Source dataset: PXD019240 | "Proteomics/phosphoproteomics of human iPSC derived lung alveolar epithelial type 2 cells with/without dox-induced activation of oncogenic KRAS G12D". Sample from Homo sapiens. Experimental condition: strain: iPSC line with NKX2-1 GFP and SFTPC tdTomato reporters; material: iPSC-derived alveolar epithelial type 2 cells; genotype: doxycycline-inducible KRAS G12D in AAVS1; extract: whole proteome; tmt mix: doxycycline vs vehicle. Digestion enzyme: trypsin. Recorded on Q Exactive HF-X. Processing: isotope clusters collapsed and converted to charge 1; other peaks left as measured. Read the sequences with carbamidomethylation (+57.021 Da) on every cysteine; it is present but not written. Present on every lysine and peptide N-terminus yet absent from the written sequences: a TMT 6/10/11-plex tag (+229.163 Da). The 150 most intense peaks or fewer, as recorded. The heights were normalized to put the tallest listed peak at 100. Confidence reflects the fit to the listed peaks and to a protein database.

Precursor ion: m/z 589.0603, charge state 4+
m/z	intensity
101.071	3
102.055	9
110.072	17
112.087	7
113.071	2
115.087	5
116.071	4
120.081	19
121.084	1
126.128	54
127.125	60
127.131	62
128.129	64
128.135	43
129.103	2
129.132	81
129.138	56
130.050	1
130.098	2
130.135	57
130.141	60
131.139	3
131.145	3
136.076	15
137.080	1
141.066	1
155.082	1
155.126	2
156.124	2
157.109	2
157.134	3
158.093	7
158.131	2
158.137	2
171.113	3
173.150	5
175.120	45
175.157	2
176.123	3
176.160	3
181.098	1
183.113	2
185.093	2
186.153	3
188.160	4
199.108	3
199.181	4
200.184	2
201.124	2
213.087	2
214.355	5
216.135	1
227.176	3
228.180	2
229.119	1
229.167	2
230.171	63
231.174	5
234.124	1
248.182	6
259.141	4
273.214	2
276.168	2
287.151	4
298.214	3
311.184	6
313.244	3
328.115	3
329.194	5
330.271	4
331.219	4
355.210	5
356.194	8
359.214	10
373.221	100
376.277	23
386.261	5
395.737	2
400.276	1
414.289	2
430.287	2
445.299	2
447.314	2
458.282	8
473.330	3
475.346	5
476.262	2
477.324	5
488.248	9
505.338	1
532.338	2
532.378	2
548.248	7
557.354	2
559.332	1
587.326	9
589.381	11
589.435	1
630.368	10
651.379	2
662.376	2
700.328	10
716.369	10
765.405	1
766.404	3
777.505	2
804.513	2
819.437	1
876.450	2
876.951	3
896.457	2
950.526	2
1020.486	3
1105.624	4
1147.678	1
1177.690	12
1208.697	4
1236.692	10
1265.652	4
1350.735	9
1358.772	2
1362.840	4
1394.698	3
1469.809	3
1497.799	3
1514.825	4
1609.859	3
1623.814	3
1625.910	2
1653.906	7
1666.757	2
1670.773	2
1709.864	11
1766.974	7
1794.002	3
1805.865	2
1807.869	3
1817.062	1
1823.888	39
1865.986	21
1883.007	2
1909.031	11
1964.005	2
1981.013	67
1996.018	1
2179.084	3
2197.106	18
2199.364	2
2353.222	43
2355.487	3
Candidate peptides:
#1 EVEEYKNFRPDDPTR | secure
Mods: only the fixed ones
Elemental formula: C98[13C]8H163N25[15N]2O33
Theoretical neutral mass: 2352.2116 Da
Precursor mass error: +0.2 ppm
Matched intensity: 74%
Bonds covered: 12 of 14
Protein: Dynamin-2 (DNM2, P50570)
Position in protein: 310-324
Species: Homo sapiens
Residues whose order the peaks leave open: Y5-K6, P10-D11
Annotated peaks: 102.055 immonium E, 112.087 immonium R-NH3, 120.081 immonium F, 121.084 immonium F iso1, 126.128 tag reporter, 127.125 tag reporter, 127.131 tag reporter, 128.129 tag reporter, 128.135 tag reporter, 129.132 tag reporter, 129.138 tag reporter, 130.135 tag reporter, 130.141 tag reporter, 131.139 tag reporter, 131.145 tag reporter, 136.076 immonium Y, 137.080 immonium Y iso1, 157.109 y1-H2O, 158.093 y1-NH3, 171.113 internal PT-CO, 175.120 y1, 176.123 y1 iso1, 181.098 internal PT-H2O, 185.093 internal PD-CO, 199.108 internal PT, 201.124 internal VE-CO, 213.087 internal PD, 229.119 internal VE, 230.171 intact tag, 231.174 intact tag iso1, 259.141 y2-NH3, 276.168 y2, 328.115 internal PDD, 331.219 a1, 355.210 y3-H2O, 356.194 y3-NH3, 359.214 b1, 373.221 y3, 430.287 a2, 458.282 b2, 488.248 y4, 559.332 a3, 587.326 b3, 700.328 y6, 716.369 b4, 819.437 y11^2, 1208.697 a6, 1236.692 b6, 1350.735 b7, 1469.809 a8, 1497.799 b8, 1625.910 a9, 1653.906 b9, 1865.986 b11, 1981.013 b12, 2353.222 precursor